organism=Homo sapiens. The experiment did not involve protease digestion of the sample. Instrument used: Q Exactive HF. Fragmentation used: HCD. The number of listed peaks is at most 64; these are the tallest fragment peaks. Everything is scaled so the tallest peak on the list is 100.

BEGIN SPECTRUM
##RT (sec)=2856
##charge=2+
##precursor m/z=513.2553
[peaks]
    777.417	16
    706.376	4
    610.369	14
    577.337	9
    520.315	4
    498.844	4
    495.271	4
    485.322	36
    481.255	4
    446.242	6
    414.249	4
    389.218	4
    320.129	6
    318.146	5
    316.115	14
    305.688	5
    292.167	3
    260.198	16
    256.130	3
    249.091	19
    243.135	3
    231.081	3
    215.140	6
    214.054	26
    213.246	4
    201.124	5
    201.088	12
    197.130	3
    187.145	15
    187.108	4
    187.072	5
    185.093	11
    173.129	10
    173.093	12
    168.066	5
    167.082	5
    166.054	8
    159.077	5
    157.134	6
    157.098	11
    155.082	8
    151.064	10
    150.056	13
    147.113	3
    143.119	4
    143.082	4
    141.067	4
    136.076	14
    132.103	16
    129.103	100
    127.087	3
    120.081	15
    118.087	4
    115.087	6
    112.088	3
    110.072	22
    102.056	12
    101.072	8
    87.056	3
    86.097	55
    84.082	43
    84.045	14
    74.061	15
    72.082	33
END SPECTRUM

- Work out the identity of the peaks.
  {"74.061": "a1", "84.045": "Imm-E-H2O", "84.082": "Imm-K-NH3", "86.097": "Imm-L/I", "102.056": "Imm-E", "132.103": "y1", "136.076": "Imm-Y", "185.093": "b2-CH4SO", "231.081": "b2-H2O", "249.091": "b2", "256.130": "b3-CH4SO", "260.198": "y2", "318.146": "internal GPY", "320.129": "b3", "389.218": "internal PYK", "446.242": "internal GPYK", "481.255": "precursor-CH4SO++", "520.315": "y4", "577.337": "y5", "706.376": "y6", "777.417": "y7"}

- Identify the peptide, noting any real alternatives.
  TM(+15.99)AEGPYKI
Posterior probability: 0.99

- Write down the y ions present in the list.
  y1, y2, y4, y5, y6 and y7.

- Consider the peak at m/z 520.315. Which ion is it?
  Identity of m/z 520.315: y4 - the last 4 residues (PYKI), charge 1+.